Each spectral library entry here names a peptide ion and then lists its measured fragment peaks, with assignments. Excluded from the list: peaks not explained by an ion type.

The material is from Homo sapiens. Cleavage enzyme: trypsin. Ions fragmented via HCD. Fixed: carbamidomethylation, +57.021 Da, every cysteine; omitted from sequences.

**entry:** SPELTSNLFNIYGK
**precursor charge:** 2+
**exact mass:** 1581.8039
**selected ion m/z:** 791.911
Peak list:
102.055|36 imm. E,
120.081|100 imm. F,
129.102|77 y1-H2O,
130.087|26 y1-NH3,
136.076|88 imm. Y,
147.113|48 y1,
157.098|66 a2,
167.081|8 b2-H2O,
185.092|77 b2,
186.124|15 y2-H2O,
187.143|5 internal-LT-CO,
197.129|18 internal-LT-H2O,
199.107|23 internal-PE-CO,
200.140|6 internal-NL-CO,
202.084|5 internal-SN,
204.134|57 y2,
215.139|27 internal-LT,
225.123|8 internal-EL-H2O,
227.102|51 internal-PE,
228.134|23 internal-NL,
233.165|18 internal-LF-CO,
243.133|5 internal-EL,
261.159|13 internal-LF,
262.119|16 internal-FN,
286.139|7 a3,
296.125|32 b3-H2O,
314.135|89 b3,
340.186|19 internal-PEL,
367.199|55 y3,
375.201|20 internal-NLF,
480.282|17 y4,
510.255|5 b5-H2O,
594.326|18 y5,
741.395|22 y6,
972.471|5 b9-NH3,
1055.555|6 y9,
1056.558|6 y9 iso1,
1156.594|15 y10
How sure: confident, 99%